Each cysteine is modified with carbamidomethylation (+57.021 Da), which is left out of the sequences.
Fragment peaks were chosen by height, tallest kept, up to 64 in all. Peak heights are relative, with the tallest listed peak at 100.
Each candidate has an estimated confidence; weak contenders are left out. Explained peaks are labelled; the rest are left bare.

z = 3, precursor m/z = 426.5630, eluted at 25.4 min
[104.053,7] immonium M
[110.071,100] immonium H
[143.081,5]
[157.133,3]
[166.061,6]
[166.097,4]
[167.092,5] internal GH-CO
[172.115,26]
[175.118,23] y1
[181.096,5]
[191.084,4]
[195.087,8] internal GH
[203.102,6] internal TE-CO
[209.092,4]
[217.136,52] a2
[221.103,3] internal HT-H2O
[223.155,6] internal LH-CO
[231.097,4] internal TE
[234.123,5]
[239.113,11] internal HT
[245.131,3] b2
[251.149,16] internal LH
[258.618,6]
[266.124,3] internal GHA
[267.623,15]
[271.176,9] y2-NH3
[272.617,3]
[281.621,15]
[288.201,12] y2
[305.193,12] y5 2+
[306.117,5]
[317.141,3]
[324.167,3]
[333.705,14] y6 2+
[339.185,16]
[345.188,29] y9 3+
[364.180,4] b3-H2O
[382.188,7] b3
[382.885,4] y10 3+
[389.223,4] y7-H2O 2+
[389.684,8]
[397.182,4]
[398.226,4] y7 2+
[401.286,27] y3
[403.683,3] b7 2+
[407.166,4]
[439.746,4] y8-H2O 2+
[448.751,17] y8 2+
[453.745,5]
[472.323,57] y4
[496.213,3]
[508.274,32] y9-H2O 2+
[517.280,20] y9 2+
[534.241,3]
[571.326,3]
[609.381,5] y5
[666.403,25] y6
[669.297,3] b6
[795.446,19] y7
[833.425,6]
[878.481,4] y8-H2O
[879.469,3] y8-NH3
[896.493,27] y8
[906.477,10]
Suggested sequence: MLHTEGHALLR
Confidence: 99%
Formula: C55H92N18O15S
Monoisotopic mass: 1276.6710 Da
Precursor mass error: -3.0 ppm
Explained intensity: 77%
Neutral mass: 1276.667 Da

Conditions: The sample: run type: standard. MS/MS fragmentation: HCD. The peptides are synthetic standards.